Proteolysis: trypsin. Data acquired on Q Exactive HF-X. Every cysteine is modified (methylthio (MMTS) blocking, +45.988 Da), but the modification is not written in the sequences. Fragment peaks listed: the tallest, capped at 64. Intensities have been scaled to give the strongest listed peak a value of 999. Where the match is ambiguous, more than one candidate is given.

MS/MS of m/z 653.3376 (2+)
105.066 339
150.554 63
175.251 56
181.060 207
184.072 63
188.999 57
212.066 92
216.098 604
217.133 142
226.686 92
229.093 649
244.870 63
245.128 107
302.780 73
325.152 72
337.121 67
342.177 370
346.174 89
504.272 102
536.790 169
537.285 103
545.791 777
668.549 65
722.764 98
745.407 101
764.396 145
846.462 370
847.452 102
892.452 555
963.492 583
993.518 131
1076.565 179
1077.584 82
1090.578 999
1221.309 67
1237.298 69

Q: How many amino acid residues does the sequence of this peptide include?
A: 11 residues in total.

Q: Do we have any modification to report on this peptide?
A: No, there is none to report.

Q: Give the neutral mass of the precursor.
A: The expression (m/z − 1.00728) × 2 evaluates to 1304.661 Da.

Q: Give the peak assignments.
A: 216.098 b2, 217.133 int. PF-CO, 245.128 int. PF, 346.174 int. PFT, 504.272 y4, 536.790 y9-H2O++, 537.285 y9-NH3++, 545.791 y9++, 745.407 y6, 846.462 y7, 993.518 y8, 1090.578 y9

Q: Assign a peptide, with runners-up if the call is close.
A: SQPFTLQDLEK
Confidence in the match: 99%

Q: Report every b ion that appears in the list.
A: b2.